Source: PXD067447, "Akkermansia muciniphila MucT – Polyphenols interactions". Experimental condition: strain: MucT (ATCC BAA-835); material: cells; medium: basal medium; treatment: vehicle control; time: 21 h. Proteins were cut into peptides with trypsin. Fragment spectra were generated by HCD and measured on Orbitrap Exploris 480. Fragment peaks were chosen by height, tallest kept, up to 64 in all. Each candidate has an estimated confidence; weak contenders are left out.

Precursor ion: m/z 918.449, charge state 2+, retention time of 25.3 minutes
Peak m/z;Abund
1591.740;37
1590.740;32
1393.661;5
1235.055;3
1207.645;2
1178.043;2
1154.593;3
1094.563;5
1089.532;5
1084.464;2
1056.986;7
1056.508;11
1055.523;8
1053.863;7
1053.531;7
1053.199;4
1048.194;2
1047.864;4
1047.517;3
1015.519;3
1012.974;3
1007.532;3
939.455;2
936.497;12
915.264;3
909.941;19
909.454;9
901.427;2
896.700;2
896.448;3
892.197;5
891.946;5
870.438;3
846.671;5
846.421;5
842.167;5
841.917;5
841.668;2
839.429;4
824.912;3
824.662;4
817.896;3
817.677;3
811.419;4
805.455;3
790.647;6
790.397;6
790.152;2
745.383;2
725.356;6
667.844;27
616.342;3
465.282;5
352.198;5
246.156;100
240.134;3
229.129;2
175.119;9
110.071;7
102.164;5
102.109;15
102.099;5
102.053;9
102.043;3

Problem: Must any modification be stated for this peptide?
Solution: No, there is none to report.

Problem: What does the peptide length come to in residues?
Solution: The peptide has 17 residues.

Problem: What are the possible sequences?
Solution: GSLEDYVGNREIAADAR
Posterior probability: 0.99
Not ruled out: n/a

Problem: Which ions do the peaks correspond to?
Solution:
y2 246.156
b15 M+1 1591.740
b15 1590.740
y12++ 667.844
parent-NH3++ 909.941
y1 175.119
y10-NH3 1055.523
y13++ 725.356
y15++ 846.421
b3-H2O 240.134
y9 1015.519
y11-NH3 1154.593
y6 616.342
y7 745.383
y2-NH3 229.129

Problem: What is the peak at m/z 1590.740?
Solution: The peak at m/z 1590.740 is b15: the first 15 residues (GSLEDYVGNREIAAD), charge 1+.